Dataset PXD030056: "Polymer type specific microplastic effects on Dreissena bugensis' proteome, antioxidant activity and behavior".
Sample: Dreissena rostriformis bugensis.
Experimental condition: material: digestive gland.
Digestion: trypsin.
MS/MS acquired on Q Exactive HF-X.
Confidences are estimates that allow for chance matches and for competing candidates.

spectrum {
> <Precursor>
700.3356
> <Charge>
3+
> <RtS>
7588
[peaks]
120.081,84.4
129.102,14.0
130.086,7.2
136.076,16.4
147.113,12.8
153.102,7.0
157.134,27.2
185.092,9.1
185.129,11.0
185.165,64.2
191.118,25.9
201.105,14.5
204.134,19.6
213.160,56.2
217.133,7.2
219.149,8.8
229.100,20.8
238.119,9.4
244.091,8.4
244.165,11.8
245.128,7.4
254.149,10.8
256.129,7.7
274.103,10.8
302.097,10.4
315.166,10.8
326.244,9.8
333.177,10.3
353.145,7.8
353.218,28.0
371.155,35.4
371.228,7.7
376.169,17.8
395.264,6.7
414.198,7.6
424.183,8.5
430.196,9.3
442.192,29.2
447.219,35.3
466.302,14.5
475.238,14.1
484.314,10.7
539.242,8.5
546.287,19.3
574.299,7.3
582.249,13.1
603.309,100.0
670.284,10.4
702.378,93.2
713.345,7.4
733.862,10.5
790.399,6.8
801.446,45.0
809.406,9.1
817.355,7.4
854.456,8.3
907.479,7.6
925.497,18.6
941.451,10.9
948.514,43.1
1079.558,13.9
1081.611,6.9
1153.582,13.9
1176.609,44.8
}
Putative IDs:
1. AFDDAIAELDNLREDTYK, 0.60
Precursor neutral mass: 2097.985 Da
Labelled peaks: 120.08 is immonium F, 129.10 is y1-H2O, 130.09 is y1-NH3, 136.08 is immonium Y, 147.11 is y1, 191.12 is a2, 201.11 is b2-H2O, 733.86 is y12^2, 790.40 is y13^2
Apparently also in the isolation window: VIISAPSADAPMFVVGVNEGK/3 at m/z 701.04, with 204.13 is y2, 213.16 is b2, 326.24 is b3, 333.18 is y3, 447.22 is y4, 484.31 is b5, 546.29 is y5, 603.31 is y6, 702.38 is y7, 801.45 is y8, 854.46 is b9, 925.50 is b10, 948.51 is y9, 1079.56 is y10, 1176.61 is y11